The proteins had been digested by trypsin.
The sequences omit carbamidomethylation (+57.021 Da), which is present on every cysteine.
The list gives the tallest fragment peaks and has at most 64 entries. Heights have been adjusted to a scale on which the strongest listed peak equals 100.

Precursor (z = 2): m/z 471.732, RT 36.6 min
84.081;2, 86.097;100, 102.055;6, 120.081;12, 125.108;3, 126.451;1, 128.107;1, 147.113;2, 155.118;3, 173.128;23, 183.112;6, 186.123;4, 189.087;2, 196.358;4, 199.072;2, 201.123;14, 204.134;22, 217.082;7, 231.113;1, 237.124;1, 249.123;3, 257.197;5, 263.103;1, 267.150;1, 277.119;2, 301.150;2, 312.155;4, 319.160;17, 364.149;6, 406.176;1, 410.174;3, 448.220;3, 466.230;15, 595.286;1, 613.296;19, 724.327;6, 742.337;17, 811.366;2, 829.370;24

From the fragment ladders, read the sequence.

Neutral mass 941.449 Da (precursor m/z 471.732, 2+).

Beginning at water plus a proton (19.018), read the y ions from the C-terminus:
y1 147.113: +128.095 = K
y2 204.134: +57.021 = G
y3 319.160: +115.026 = D
y4 466.230: +147.070 = F
y5 613.296: +147.066 = F
y6 742.337: +129.041 = E
y7 829.370: +87.033 = S
Whole peptide (MH+) minus the last y ion: 113.09 = L/I

Matched to LSEFFDGK, 941.449 Da calc. Telling L from I takes more than these masses.

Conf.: firm
Identified fragments:
  84.081 immonium K-NH3
  86.097 immonium L/I
  102.055 immonium E
  120.081 immonium F
  147.113 y1
  173.128 a2
  183.112 b2-H2O
  186.123 y2-H2O
  189.087 int. SE-CO
  199.072 int. SE-H2O
  201.123 b2
  204.134 y2
  217.082 int. SE
  249.123 int. EF-CO
  263.103 int. FD
  277.119 int. EF
  301.150 y3-H2O
  312.155 b3-H2O
  319.160 y3
  364.149 int. SEF
  448.220 y4-H2O
  466.230 y4
  595.286 y5-H2O
  613.296 y5
  724.327 y6-H2O
  742.337 y6
  811.366 y7-H2O
  829.370 y7